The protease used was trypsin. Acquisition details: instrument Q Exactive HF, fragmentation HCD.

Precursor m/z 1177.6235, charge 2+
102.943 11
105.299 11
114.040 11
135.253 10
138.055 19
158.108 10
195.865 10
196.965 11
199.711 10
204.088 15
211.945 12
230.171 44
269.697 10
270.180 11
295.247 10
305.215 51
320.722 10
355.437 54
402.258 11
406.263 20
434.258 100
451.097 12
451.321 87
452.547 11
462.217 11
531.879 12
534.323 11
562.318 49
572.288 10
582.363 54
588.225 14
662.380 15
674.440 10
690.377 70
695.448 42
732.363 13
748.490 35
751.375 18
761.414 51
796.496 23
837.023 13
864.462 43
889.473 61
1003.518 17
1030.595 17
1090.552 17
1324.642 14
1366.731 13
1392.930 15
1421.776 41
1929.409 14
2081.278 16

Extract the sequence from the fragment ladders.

The 2+ precursor ion, m/z 1177.6235, has neutral mass 2353.232 Da.

Beginning at water plus a proton (19.018), read the y ions from the C-terminus:
y1 451.321: +432.303 = K(+304.21)
y2 582.363: +131.042 = M
y3 695.448: +113.085 = L/I
y4 796.496: +101.048 = T
y6 1030.595: +234.099 = a gap that fits A + Y, or F + S, or H + P (order open)
From the final y ion to the full peptide (MH+): 1323.64 = a gap, not read here

Series: b; read from: N-terminus; start: a proton (1.007):
b1 434.258: +433.251 = E with the terminal +304.21
b2 562.318: +128.060 = Q
b3 690.377: +128.059 = Q
b4 761.414: +71.037 = A
b5 889.473: +128.059 = Q
b6 1003.518: +114.045 = N
b7 1090.552: +87.034 = S
b9 1324.642: +234.090 = a gap that fits A + Y, or F + S (order open)

Together the steps give [+304.2071]-EQQAQNS[234.090][234.099]TLMK[+304.2071], with each open stretch written as its mass. Any L could be I.

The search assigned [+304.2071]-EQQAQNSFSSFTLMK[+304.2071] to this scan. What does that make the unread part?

234.090: FS, 234.100 by calculation
234.099: SF, 234.100 by calculation
Calculated mass 2353.223 Da; observed 2353.232 Da.

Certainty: 99%
Identified fragments:
305.215 → tag ion
406.263 → a1
434.258 → b1
451.321 → y1
534.323 → a2
562.318 → b2
582.363 → y2
662.380 → a3
690.377 → b3
695.448 → y3
761.414 → b4
796.496 → y4
889.473 → b5
1003.518 → b6
1030.595 → y6
1090.552 → b7
1324.642 → b9